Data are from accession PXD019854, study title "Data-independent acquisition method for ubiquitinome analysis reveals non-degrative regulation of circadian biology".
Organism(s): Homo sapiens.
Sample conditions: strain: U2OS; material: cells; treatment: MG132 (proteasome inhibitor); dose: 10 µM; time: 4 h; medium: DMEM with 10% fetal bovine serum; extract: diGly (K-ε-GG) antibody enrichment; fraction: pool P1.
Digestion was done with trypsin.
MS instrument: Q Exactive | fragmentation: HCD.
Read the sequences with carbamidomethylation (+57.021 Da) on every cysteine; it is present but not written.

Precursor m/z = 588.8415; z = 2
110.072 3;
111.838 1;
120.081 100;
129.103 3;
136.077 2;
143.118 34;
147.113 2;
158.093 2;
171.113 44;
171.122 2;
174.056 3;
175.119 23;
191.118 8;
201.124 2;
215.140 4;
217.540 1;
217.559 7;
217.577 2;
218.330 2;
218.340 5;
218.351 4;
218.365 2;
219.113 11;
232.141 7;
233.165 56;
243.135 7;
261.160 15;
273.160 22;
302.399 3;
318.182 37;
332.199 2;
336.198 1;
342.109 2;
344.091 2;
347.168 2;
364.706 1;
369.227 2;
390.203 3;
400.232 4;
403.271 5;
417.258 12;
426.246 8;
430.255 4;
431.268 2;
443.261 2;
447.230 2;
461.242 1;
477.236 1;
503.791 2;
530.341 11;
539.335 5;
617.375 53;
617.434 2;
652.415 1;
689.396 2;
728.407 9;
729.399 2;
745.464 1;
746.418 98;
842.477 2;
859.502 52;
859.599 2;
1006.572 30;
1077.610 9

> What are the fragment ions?
imm F at 120.081, a_2 at 143.118, y_1-NH3 at 158.093, b_2 at 171.113, y_1 at 175.119, int. AF-CO at 191.118, int. SL at 201.124, int. IE-CO at 215.140, int. AF at 219.113, int. FI-CO at 233.165, int. IE at 243.135, int. FI at 261.160, b_3 at 318.182, int. AFI at 332.199, y_5-H2O 2+ at 364.706, int. FIE at 390.203, y_2-NH3 at 400.232, a_4 at 403.271, y_2 at 417.258, y_6 2+ at 430.255, b_4 at 431.268, int. SLK(gg) at 443.261, int. AFIE at 461.242, int. FIES at 477.236, y_7 2+ at 503.791, y_3 at 530.341, y_4 at 617.375, y_5-H2O at 728.407, y_5 at 746.418, y_6-NH3 at 842.477, y_6 at 859.502, y_7 at 1006.572, y_8 at 1077.610

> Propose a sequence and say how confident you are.
VAFIESLK(gg)R - 0.99

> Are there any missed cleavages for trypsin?
It has none.